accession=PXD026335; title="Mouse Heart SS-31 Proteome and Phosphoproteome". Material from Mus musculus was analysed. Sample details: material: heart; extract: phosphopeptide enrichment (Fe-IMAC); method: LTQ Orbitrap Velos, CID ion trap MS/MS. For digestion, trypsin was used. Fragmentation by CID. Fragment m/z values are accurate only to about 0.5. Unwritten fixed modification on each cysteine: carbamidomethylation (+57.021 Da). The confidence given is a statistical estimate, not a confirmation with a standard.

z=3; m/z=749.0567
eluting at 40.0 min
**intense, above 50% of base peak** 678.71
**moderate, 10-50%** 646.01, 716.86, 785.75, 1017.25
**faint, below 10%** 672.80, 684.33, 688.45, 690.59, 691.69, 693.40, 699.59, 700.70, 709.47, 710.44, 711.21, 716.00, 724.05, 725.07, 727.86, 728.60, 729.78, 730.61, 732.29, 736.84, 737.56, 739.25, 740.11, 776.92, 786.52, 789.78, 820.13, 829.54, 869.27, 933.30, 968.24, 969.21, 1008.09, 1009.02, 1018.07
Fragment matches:
736.84 → y14^2
785.75 → y15^2 +P
1017.25 → y19^2
678.71 → y19^3
820.13 → y16-H3PO4^2
646.01 → y18^3 or y19-H3PO4^3
716.86 → p-H3PO4^3
Sequence: VIPAKS[+79.9663]PPPPTHNTQLGAPSR
Estimated confidence: 80%